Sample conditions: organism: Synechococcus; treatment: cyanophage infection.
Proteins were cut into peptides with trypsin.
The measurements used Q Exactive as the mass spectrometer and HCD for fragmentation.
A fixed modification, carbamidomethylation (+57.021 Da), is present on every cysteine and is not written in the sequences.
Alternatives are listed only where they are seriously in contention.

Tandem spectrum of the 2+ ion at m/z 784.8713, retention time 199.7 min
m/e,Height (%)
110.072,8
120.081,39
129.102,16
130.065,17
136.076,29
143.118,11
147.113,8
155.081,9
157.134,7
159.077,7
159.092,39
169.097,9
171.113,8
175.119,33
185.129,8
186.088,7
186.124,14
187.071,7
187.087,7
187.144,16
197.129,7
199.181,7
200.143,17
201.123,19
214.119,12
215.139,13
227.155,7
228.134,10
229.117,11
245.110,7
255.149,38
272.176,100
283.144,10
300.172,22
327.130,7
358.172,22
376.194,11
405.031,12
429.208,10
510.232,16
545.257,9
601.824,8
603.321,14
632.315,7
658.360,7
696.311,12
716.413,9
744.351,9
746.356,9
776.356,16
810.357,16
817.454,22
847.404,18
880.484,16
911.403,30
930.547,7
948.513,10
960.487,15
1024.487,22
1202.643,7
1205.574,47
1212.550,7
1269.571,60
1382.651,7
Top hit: WLGGMLTNWSTM[Oxidation]R
Probability correct: 99%
Other possibilities: none close
Monoisotopic mass: 1567.7276 Da | Bond coverage: 9 of 12 | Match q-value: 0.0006 | Observed mass: 1567.728 Da
Peak assignments:
m/z 175.119: y1 +R
m/z 510.232: y4 +STM[Oxidation]
m/z 696.311: y5 +W
m/z 810.357: y6 +N
m/z 911.403: y7 +T
m/z 1024.487: y8 +L
m/z 1212.550: y10 +GM
m/z 1269.571: y11 +G
m/z 1382.651: y12 +L
m/z 300.172: b2 +WL
m/z 545.257: b5 +GGM
m/z 632.315: y5-CH4SO
m/z 746.356: y6-CH4SO
m/z 847.404: y7-CH4SO
m/z 960.487: y8-CH4SO
m/z 1205.574: y11-CH4SO
m/z 272.176: a2
m/z 776.356: prec-NH3++
m/z 228.134: LGG internal
m/z 159.092: immonium W